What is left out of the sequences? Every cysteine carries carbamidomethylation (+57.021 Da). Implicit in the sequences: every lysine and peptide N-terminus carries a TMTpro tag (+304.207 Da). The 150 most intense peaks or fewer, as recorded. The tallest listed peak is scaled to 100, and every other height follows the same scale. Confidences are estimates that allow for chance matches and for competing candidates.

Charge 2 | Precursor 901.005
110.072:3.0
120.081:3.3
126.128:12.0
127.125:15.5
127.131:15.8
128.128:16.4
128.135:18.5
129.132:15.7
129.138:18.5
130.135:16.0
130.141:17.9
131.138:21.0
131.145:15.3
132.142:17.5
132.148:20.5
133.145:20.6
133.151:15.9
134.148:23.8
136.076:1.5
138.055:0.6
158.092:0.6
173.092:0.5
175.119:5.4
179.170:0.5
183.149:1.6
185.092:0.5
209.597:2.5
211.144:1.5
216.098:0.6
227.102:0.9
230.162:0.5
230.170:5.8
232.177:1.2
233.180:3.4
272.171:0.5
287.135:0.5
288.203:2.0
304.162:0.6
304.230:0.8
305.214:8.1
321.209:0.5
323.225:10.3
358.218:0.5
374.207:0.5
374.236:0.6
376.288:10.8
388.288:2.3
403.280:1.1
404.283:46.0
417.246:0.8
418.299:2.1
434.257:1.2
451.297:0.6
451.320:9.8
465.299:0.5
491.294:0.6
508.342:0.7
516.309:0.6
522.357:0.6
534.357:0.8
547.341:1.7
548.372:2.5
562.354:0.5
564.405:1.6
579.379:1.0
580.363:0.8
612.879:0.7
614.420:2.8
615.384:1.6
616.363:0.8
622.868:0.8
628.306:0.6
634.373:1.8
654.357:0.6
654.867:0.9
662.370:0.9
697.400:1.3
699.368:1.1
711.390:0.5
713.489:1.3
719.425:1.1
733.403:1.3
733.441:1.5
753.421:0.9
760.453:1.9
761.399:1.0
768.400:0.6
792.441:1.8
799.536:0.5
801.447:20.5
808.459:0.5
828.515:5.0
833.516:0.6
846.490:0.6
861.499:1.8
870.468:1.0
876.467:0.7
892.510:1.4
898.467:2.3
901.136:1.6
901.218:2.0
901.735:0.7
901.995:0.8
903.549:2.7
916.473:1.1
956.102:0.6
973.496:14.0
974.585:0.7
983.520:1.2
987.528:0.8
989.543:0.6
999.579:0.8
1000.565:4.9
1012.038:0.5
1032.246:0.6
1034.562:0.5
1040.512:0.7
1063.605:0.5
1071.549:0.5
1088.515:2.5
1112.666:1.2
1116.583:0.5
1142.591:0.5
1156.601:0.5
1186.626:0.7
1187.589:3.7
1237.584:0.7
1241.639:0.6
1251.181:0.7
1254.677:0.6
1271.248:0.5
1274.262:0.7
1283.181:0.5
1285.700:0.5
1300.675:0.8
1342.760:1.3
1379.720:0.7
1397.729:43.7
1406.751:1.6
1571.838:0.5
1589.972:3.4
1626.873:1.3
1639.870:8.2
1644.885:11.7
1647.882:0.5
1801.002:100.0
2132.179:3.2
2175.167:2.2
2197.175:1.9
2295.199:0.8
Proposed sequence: VPIVDGDGEVVLER
Confidence: 99%
PTMs: only the fixed ones | Elemental formula: C73[13C]7H134N18[15N]2O26 | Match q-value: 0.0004 | Order not shown by the fragments: G8-E9
Fragment assignments: y1 at 175.119, y2 at 304.162, y3 at 417.246, y4 at 516.309, y5 at 615.384, y7 at 801.447, y8 at 916.473, y9 at 973.496, y10 at 1088.515, y11 at 1187.589, y12 at 1300.675, y13 at 1397.729, y13++ at 699.368, b1 at 404.283, b3 at 614.420, b4 at 713.489, b5 at 828.515, b7 at 1000.565, b9 at 1186.626, b10 at 1285.700, y1-NH3 at 158.092, y2-NH3 at 287.135, y8-H2O at 898.467, y13-H2O at 1379.720, a1 at 376.288, precursor at 1801.002, internal PI-CO at 183.149, internal PI at 211.144, cleaved tag at 305.214, reporter at 126.128, reporter at 127.125, reporter at 127.131, reporter at 128.128, reporter at 128.135, reporter at 129.132, reporter at 129.138, reporter at 130.135, reporter at 130.141, reporter at 131.138, reporter at 131.145, reporter at 132.142, reporter at 132.148, reporter at 133.145, reporter at 133.151, reporter at 134.148

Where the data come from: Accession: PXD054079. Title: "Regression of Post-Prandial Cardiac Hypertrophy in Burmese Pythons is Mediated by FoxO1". The specimen is from Python bivittatus. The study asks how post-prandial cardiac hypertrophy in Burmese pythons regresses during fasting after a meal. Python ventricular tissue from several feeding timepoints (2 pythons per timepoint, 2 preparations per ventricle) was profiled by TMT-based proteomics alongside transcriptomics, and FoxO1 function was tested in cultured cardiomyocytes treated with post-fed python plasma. Experimental condition: material: heart ventricle tissue; mixed: pooled feeding timepoints (TMT multiplex). The sample was digested using trypsin. Spectrometer: Q Exactive HF-X. Peaks come from MaxQuant's processed lists, in which most multiply charged fragments are given as 1+.